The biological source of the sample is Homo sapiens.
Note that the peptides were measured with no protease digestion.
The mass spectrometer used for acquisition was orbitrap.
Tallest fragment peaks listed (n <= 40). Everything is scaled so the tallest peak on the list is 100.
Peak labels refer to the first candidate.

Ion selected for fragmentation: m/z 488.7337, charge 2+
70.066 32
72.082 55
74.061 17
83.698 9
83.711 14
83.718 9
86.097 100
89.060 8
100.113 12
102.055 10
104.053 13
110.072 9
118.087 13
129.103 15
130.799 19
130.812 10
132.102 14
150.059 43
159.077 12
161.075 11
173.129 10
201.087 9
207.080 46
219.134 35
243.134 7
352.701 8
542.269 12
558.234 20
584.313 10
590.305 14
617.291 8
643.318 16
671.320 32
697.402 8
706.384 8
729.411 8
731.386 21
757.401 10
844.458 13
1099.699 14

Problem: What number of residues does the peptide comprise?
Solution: A total of 9 residues.

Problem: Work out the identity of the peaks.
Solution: immonium V (72.08) | a1 (74.06) | immonium L/I (86.10) | immonium M (104.05) | immonium H (110.07) | y1 (150.06) | y2 (207.08) | b5 (558.23) | b6 (671.32) | b7-CH4SO (706.38)

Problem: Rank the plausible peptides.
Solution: THM[Oxidation]TAIVGM, near certain, 99%